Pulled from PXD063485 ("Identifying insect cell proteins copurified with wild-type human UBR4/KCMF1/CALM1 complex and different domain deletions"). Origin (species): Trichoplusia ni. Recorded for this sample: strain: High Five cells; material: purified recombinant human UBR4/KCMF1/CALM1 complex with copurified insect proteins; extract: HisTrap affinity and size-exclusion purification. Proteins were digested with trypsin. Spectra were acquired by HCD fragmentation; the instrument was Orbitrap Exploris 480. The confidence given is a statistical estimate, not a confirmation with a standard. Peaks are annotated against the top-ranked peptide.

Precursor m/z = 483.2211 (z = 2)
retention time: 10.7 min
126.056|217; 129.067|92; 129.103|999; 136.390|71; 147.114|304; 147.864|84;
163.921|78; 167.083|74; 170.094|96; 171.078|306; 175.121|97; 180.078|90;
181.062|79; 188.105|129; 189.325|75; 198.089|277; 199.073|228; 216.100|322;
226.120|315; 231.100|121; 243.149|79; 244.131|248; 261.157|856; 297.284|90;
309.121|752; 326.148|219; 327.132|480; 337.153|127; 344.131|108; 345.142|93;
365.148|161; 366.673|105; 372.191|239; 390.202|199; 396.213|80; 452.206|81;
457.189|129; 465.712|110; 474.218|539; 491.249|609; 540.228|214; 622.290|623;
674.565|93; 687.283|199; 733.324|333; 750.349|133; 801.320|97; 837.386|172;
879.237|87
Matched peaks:
m/z 147.114: y1 +K
m/z 261.157: y2 +N
m/z 390.202: y3 +E
m/z 491.249: y4 +T
m/z 622.290: y5 +M
m/z 750.349: y6 +Q
m/z 837.386: y7 +S
m/z 216.100: b2 +QS
m/z 129.103: y1-H2O
m/z 243.149: y2-H2O
m/z 244.131: y2-NH3
m/z 372.191: y3-H2O
m/z 733.324: y6-NH3
m/z 366.673: y6-H2O^2
m/z 198.089: b2-H2O
m/z 199.073: b2-NH3
m/z 326.148: b3-H2O
m/z 327.132: b3-NH3
m/z 457.189: b4-H2O
m/z 687.283: b6-H2O
m/z 801.320: b7-H2O
m/z 188.105: a2
m/z 474.218: precursor-H2O^2
m/z 231.100: int. TE
m/z 345.142: int. TEN
Plausible peptides:
  QSQMTENK [firm, 99%]
Modified residues: none; Molecular formula: C37H64N12O16S; Error: -0.8 ppm; Share of listed intensity explained: 68%; Protein: Uncharacterized protein LOC113494676 isoform X1 (LOC113494676, A0A7E5VKP1); Residues: 383-390; Measured neutral mass: 964.428 Da; Stretches of unproven order: none